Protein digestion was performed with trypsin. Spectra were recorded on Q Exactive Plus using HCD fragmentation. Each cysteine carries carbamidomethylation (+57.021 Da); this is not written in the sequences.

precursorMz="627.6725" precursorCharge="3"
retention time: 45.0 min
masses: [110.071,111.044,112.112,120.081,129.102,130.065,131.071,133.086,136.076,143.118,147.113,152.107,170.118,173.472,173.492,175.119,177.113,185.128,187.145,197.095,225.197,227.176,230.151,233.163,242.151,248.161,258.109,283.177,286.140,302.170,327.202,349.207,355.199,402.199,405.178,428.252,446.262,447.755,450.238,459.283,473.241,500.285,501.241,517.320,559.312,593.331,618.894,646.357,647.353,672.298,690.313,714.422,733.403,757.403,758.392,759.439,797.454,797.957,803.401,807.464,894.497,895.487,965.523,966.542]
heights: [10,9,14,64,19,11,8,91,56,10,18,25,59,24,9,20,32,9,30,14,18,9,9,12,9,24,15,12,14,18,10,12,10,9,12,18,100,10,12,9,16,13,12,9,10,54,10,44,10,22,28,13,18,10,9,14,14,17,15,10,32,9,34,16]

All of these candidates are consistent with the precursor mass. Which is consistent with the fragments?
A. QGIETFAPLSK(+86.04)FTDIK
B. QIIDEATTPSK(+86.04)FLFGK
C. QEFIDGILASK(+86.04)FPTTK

QEFIDGILASK(+86.04)FPTTK, labeled C.

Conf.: 90%
Peak annotations:
mz,ion
120.081,imm F
129.102,y1-H2O
147.113,y1
230.151,y2-H2O
248.161,y2
258.109,b2
286.140,int(IDG)
349.207,y3
405.178,b3
428.252,y4-H2O
446.262,y4
447.755,y7²⁺
501.241,b4-NH3
593.331,y5
672.298,b6-H2O
690.313,b6
758.392,b13-NH3²⁺
803.401,b7
807.464,y6
894.497,y7
965.523,y8